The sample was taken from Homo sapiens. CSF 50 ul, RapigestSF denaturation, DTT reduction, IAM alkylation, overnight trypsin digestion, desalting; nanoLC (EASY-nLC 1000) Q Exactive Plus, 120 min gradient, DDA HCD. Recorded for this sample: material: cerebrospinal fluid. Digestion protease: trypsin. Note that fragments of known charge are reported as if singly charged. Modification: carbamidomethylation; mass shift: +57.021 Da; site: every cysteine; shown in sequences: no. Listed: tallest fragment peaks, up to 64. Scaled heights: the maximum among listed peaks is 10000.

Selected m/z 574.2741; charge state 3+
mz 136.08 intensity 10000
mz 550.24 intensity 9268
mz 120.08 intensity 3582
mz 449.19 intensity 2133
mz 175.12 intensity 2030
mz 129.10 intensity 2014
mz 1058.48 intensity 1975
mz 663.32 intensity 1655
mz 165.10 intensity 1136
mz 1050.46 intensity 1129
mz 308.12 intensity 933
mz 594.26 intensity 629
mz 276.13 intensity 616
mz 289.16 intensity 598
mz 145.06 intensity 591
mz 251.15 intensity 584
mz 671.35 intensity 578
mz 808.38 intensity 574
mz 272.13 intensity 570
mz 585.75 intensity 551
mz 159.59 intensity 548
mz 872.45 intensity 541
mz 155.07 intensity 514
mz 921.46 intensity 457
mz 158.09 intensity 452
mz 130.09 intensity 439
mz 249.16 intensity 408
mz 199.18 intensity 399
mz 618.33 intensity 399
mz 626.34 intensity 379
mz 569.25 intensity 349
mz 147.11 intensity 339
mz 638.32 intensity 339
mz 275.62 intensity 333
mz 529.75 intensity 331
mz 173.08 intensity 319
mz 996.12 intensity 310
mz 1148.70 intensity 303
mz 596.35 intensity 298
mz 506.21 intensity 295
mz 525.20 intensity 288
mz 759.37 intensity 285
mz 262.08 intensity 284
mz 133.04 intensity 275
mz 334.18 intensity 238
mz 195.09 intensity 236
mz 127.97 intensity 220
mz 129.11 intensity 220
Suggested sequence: SGYLLHGSNEITCNR
Probability correct: 99%
PTMs: only the fixed ones
Error: +0.4 ppm
Explained intensity: 71%
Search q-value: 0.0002
Protein's organism: Homo sapiens
Neutral mass: 1719.800 Da
Peaks accounted for:
mz 136.08 intensity 10000 = Y immonium
mz 550.24 intensity 9268 = y4
mz 120.08 intensity 3582 = ?
mz 449.19 intensity 2133 = y3
mz 175.12 intensity 2030 = y1
mz 129.10 intensity 2014 = ?
mz 1058.48 intensity 1975 = b10
mz 663.32 intensity 1655 = y5
mz 165.10 intensity 1136 = ?
mz 1050.46 intensity 1129 = y9
mz 308.12 intensity 933 = b3
mz 594.26 intensity 629 = y10++
mz 276.13 intensity 616 = ?
mz 289.16 intensity 598 = y2
mz 145.06 intensity 591 = b2
mz 251.15 intensity 584 = LH internal
mz 671.35 intensity 578 = b6
mz 808.38 intensity 574 = y14-H2O++
mz 272.13 intensity 570 = y2-NH3
mz 585.75 intensity 551 = y10-NH3++
mz 159.59 intensity 548 = ?
mz 872.45 intensity 541 = ?
mz 155.07 intensity 514 = ?
mz 921.46 intensity 457 = ?
mz 158.09 intensity 452 = y1-NH3
mz 130.09 intensity 439 = ?
mz 249.16 intensity 408 = ?
mz 199.18 intensity 399 = ?
mz 618.33 intensity 399 = ?
mz 626.34 intensity 379 = ?
mz 569.25 intensity 349 = ?
mz 147.11 intensity 339 = ?
mz 638.32 intensity 339 = ?
mz 275.62 intensity 333 = y4++
mz 529.75 intensity 331 = b10++
mz 173.08 intensity 319 = ?
mz 996.12 intensity 310 = ?
mz 1148.70 intensity 303 = ?
mz 596.35 intensity 298 = ?
mz 506.21 intensity 295 = ?
mz 525.20 intensity 288 = ?
mz 759.37 intensity 285 = ?
mz 262.08 intensity 284 = TC internal
mz 133.04 intensity 275 = C(cam) immonium
mz 334.18 intensity 238 = GYL internal
mz 195.09 intensity 236 = HG internal
mz 127.97 intensity 220 = ?
mz 129.11 intensity 220 = ?